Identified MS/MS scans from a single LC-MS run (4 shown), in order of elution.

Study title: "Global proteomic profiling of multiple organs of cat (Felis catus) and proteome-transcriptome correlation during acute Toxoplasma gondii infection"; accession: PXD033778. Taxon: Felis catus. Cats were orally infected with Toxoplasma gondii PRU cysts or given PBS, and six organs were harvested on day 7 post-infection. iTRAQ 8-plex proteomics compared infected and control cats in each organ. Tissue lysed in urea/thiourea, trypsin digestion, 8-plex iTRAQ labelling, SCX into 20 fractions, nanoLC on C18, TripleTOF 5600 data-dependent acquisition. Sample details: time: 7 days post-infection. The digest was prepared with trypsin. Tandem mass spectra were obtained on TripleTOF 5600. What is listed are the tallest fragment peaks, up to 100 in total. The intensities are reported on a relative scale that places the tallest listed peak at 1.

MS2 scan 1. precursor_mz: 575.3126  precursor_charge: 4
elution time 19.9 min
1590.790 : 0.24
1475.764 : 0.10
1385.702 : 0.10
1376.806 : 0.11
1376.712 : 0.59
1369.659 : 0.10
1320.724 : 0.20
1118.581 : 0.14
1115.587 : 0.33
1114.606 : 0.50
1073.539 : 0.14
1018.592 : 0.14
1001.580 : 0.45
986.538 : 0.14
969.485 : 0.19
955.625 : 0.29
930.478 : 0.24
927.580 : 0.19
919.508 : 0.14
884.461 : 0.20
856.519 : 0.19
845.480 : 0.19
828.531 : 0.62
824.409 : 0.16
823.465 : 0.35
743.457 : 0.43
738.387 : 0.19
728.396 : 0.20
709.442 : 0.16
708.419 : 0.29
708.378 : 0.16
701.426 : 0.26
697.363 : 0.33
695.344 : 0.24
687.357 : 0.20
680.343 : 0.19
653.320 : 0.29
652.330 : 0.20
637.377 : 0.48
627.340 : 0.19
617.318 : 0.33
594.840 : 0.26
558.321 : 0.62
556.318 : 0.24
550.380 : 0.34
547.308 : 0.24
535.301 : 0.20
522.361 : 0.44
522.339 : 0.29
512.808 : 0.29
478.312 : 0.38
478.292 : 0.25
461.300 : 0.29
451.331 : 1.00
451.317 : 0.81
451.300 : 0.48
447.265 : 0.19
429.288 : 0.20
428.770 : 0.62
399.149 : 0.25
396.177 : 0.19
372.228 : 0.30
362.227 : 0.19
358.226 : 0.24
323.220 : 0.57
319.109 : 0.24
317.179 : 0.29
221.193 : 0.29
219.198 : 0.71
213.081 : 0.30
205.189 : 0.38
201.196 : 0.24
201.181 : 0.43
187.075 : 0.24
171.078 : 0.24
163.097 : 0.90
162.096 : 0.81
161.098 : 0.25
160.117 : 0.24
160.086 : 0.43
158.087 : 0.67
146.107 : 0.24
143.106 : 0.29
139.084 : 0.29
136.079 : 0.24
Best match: [iTRAQ8plex]-RGPQLVC[Carbamidomethyl]TGSDDGTVK[iTRAQ8plex], very high, 99%
Peaks accounted for:
451.32 y1
550.38 y2
743.46 b4
372.23 b4²⁺
428.77 b5²⁺
478.31 b6²⁺
558.32 b7²⁺
1475.76 b11
738.39 b11²⁺
1590.79 b12
824.41 b13²⁺

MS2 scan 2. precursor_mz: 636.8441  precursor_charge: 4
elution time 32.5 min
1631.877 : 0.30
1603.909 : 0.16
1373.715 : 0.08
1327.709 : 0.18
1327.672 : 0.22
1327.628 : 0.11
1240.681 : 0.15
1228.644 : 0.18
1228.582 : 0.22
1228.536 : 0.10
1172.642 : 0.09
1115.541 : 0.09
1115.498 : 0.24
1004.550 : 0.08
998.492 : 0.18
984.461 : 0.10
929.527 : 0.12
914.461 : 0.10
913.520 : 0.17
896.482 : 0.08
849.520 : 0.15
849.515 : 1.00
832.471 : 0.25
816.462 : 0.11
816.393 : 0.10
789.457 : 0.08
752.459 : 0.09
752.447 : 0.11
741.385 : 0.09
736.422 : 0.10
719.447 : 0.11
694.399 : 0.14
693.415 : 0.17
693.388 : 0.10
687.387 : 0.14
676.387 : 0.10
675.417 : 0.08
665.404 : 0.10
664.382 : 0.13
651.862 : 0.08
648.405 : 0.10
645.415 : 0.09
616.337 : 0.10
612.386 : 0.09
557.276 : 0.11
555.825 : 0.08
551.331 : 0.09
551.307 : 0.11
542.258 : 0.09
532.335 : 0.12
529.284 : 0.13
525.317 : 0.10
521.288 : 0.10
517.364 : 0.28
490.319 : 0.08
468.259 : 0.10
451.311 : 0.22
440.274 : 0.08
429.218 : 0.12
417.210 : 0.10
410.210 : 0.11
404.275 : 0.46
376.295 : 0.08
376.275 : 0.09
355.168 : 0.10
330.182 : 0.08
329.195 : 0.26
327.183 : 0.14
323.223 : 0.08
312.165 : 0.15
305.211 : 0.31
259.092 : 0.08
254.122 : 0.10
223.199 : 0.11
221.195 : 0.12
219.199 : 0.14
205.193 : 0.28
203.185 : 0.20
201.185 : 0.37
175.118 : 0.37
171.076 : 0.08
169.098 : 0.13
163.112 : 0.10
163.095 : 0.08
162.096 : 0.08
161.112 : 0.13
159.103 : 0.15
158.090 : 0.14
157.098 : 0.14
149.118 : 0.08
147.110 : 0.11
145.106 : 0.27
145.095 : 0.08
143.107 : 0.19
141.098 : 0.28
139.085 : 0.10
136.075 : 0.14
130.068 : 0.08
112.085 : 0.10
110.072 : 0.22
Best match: [iTRAQ8plex]-VLMATNRPDTLDPALM[Oxidation]RPGR, high, 90%
Peaks accounted for:
175.12 y1
329.20 y3
816.46 y7
913.52 y8
404.28 b1
517.36 b2
648.41 b3
719.45 b4
651.86 b9²⁺
1631.88 b12
158.09 y1-NH3
312.17 y3-NH3
468.26 y4-NH3
752.46 y7-CH4SO
896.48 y8-NH3
693.39 b10-H2O²⁺
305.21 intact tag

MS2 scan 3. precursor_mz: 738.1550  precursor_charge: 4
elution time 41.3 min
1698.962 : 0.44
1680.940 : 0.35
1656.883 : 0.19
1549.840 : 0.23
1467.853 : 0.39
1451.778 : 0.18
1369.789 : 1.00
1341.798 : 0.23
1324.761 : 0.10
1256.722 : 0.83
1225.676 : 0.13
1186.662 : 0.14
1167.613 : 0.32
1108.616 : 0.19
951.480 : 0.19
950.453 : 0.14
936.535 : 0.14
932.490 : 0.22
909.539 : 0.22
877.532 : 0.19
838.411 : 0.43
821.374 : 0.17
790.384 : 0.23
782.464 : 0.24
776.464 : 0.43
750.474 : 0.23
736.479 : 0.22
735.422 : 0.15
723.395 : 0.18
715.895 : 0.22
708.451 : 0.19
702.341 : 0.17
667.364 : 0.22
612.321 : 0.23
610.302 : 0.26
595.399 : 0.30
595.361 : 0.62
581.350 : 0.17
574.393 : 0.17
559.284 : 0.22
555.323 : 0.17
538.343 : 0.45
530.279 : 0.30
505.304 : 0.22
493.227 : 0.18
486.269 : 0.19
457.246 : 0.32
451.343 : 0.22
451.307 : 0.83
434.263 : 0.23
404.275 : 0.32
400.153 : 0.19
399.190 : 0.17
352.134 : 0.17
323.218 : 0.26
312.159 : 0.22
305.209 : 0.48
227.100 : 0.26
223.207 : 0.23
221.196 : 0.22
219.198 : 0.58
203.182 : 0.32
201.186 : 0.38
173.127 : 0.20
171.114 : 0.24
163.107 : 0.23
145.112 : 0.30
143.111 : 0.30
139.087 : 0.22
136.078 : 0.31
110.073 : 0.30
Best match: [iTRAQ8plex]-EK[iTRAQ8plex]GADFLVTEVENGGSLGSK[iTRAQ8plex], high, 90%
Peaks accounted for:
538.34 y2
595.36 y3
708.45 y4
909.54 y7
434.26 b1
555.32 b5²⁺
1256.72 b6
1369.79 b7
1698.96 b10
776.46 b9-H2O²⁺
1680.94 b10-H2O
1341.80 a7

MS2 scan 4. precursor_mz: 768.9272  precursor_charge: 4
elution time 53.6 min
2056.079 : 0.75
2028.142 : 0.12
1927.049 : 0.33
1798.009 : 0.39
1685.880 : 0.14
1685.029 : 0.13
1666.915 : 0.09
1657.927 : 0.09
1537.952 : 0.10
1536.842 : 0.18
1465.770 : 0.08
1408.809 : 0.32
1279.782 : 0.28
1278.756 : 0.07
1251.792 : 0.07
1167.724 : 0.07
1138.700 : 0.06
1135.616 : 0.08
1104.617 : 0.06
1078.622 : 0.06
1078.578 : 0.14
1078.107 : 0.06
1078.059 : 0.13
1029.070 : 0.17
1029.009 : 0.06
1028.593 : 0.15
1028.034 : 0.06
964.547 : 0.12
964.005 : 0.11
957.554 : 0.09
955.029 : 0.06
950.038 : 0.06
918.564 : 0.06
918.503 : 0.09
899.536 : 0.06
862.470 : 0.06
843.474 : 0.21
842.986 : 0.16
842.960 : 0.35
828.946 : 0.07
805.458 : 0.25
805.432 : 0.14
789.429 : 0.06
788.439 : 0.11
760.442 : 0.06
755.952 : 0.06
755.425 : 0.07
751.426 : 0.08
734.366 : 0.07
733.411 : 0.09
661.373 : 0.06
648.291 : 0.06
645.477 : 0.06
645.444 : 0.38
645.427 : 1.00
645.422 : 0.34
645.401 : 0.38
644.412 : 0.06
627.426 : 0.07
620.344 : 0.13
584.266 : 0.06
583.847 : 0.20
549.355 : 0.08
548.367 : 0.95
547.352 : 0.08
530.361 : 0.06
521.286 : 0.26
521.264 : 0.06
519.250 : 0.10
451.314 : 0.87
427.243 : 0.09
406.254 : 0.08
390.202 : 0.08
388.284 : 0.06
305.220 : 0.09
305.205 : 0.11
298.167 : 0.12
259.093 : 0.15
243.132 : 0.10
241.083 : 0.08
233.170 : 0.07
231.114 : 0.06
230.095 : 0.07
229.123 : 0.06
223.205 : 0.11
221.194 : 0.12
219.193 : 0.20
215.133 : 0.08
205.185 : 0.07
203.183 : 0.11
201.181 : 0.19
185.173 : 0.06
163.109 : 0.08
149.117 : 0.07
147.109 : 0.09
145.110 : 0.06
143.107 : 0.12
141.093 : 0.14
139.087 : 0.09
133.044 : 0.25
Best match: [iTRAQ8plex]-TDVNK[iTRAQ8plex]IEEFLEEVLC[Carbamidomethyl]PPK[iTRAQ8plex], very high, 99%
Peaks accounted for:
451.31 y1
548.37 y2
645.42 y3
805.46 y4
406.25 b1
521.29 b2
620.34 b3
583.85 b5²⁺
1279.78 b6
1408.81 b7
842.96 b9²⁺
1798.01 b10
1927.05 b11
2056.08 b12
1078.11 b13²⁺
788.44 y4-NH3
760.44 b8-H2O²⁺
1666.92 b9-H2O
955.03 b11-H2O²⁺
1536.84 p²⁺
390.20 int. EFL